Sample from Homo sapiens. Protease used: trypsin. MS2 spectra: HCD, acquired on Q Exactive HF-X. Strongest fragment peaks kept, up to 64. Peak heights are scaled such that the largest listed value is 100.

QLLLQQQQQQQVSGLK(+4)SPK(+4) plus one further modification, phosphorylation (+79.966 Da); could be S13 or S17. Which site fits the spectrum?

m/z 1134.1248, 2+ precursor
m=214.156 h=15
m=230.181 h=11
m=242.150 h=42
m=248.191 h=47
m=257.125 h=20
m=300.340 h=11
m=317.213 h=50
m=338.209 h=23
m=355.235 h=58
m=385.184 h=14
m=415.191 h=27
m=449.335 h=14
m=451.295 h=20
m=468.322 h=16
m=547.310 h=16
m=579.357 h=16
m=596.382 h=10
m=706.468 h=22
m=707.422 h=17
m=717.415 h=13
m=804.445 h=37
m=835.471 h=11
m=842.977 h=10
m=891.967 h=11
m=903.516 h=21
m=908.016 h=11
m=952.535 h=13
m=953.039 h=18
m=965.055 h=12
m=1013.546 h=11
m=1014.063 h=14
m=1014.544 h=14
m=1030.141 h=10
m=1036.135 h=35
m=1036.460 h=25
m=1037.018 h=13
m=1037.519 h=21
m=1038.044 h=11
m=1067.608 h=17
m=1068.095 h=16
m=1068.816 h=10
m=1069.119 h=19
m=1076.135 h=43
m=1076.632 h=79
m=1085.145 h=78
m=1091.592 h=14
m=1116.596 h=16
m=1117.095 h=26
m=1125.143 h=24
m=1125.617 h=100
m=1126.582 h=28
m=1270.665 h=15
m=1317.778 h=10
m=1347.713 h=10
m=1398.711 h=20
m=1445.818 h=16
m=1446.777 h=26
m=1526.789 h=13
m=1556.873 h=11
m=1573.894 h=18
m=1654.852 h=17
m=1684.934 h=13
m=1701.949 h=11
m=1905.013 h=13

Ion evidence (y3 at 415.191, y4 at 547.310 and y6 at 717.415) fits S17, not S13. The answer is S17, corresponding to QLLLQQQQQQQVSGLK(+4)S(ph)PK(+4).

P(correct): 99%
Labelled peaks: {"214.156": "a2", "230.181": "y2-H2O", "242.150": "b2", "248.191": "y2", "257.125": "int(QQ)", "317.213": "y3-H3PO4", "338.209": "b3-NH3", "355.235": "b3", "385.184": "int(QQQ)", "415.191": "y3", "449.335": "y4-H3PO4", "451.295": "b4-NH3", "468.322": "b4", "547.310": "y4", "596.382": "b5", "706.468": "y7-H3PO4", "717.415": "y6", "804.445": "y7", "835.471": "b7-NH3", "903.516": "y8", "908.016": "y16-H3PO4++", "1013.546": "y17++", "1014.544": "y9-NH3", "1091.592": "b9-NH3", "1125.617": "parent-NH3++", "1270.665": "y11-NH3", "1317.778": "y12-H3PO4", "1347.713": "b11-NH3", "1446.777": "b12-NH3", "1526.789": "y13-NH3", "1573.894": "y14-H3PO4", "1654.852": "y14-NH3", "1701.949": "y15-H3PO4"}